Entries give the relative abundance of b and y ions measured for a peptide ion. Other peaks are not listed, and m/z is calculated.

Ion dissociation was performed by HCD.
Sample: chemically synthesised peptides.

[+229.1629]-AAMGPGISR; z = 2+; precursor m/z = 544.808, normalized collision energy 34
914.497  24 <b8>
827.465  47 <b7>
788.408  47 <y8>
717.371  29 <y7>
714.381  82 <b6>
586.331  29 <y6>
560.306  59 <b4>
529.309  18 <y5>
503.285  41 <b3>
372.244  41 <b2>
301.207  53 <b1>
262.151  6 <y2>
175.119  100 <y1>

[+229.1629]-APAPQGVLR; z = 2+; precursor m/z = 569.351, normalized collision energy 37
850.498  16 <b7>
837.494  100 <y8>
751.430  27 <b6>
740.441  6 <y7>
694.409  7 <b5>
669.404  17 <y6>
572.352  3 <y5>
566.350  1 <b4>
469.297  31 <b3>
444.293  4 <y4>
398.260  3 <b2>
335.206  4 <y6^2+>
301.207  40 <b1>
288.203  2 <y2>
175.119  23 <y1>

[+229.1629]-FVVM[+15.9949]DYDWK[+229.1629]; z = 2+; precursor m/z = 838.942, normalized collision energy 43
955.472  3 <y5>
840.445  9 <y4>
837.438  1 <b5>
677.382  6 <y3>
575.375  20 <b3>
562.355  54 <y2>
476.307  58 <b2>
377.239  100 <b1>
376.276  34 <y1>

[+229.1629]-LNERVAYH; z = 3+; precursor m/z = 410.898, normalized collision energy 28
912.546  5 <b6>
888.432  2 <y7>
586.340  7 <b3>
538.309  100 <b7^2+>
489.246  5 <y4>
456.777  43 <b6^2+>
444.720  1 <y7^2+>
421.258  5 <b5^2+>
390.177  5 <y3>
371.724  12 <b4^2+>
343.254  5 <b1>
323.177  5 <y5^2+>
319.140  6 <y2>
156.077  82 <y1>

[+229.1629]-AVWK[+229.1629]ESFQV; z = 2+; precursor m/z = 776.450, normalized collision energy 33
1306.756  4 <b7>
1251.693  15 <y8>
1159.688  4 <b6>
1152.625  23 <y7>
1072.656  3 <b5>
966.546  11 <y6>
717.911  100 <b8^2+>
653.882  50 <b7^2+>
586.355  11 <b3>
580.347  34 <b6^2+>
536.831  37 <b5^2+>
472.310  15 <b4^2+>
400.276  31 <b2>
301.207  31 <b1>
246.145  3 <y2>

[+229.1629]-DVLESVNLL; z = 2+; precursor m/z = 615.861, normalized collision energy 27
1099.620  5 <b8>
986.536  100 <b7>
872.493  42 <b6>
773.424  59 <b5>
686.392  44 <b4>
557.350  15 <b3>
444.266  5 <b2>
359.229  7 <y3>
245.186  26 <y2>
132.102  2 <y1>

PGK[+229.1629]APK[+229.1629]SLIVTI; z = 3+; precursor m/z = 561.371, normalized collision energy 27
776.005  18 <b11^2+>
764.516  4 <y10^2+>
725.482  100 <b10^2+>
675.947  69 <b9^2+>
619.405  31 <b8^2+>
583.377  29 <b4>
562.863  6 <b7^2+>
550.368  4 <y8^2+>
519.347  22 <b6^2+>
512.339  27 <b3>
445.302  4 <y4>
332.218  6 <y3>
292.192  22 <b4^2+>
256.673  6 <b3^2+>
233.150  53 <y2>
132.102  8 <y1>

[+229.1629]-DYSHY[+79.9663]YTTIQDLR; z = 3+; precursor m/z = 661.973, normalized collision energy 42
1252.561  4 <y9>
1009.531  15 <y8>
975.381  2 <b5>
846.468  18 <y7>
745.420  11 <y6>
732.351  18 <b4>
644.373  7 <y5>
595.292  85 <b3>
569.726  7 <b6^2+>
531.289  8 <y4>
508.260  26 <b2>
488.194  46 <b5^2+>
403.230  6 <y3>
366.679  59 <b4^2+>
345.197  19 <b1>
288.203  100 <y2>
175.119  41 <y1>

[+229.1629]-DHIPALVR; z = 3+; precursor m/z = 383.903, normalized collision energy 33
595.340  5 <b3>
555.361  64 <y5>
482.256  100 <b2>
458.309  34 <y4>
387.271  17 <y3>
345.197  44 <b1>
278.184  26 <y5^2+>
274.187  4 <y2>
241.632  13 <b2^2+>
175.119  16 <y1>

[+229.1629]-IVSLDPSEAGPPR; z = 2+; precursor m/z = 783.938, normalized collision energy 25
1224.622  16 <y12>
1198.652  4 <b10>
1141.630  3 <b9>
1125.553  10 <y11>
1070.593  7 <b8>
1038.521  3 <y10>
925.437  4 <y9>
810.410  100 <y8>
757.466  85 <b5>
642.439  4 <b4>
529.355  5 <b3>
497.283  12 <y5>
442.323  11 <b2>
426.246  2 <y4>
369.224  1 <y3>
343.254  18 <b1>

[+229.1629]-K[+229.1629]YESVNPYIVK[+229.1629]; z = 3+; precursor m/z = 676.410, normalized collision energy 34
1179.677  7 <b6>
962.587  3 <y6>
848.544  21 <y5>
776.942  3 <b9^2+>
751.492  10 <y4>
720.900  10 <y10^2+>
720.400  14 <b8^2+>
639.369  10 <y9^2+>
638.869  17 <b7^2+>
590.342  100 <b6^2+>
588.428  34 <y3>
587.428  3 <b1>
533.321  28 <b5^2+>
483.787  34 <b4^2+>
475.344  45 <y2>
440.271  21 <b3^2+>
424.776  10 <y5^2+>
376.276  38 <y1>

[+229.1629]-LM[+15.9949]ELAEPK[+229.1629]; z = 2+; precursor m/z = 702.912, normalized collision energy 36
1062.570  3 <y7>
1029.549  1 <b7>
932.496  11 <b6>
915.535  10 <y6>
803.453  4 <b5>
786.492  14 <y5>
732.416  4 <b4>
673.408  19 <y4>
619.332  6 <b3>
602.371  10 <y3>
490.290  4 <b2>
473.328  100 <y2>
458.271  2 <y6^2+>
376.276  14 <y1>
343.254  26 <b1>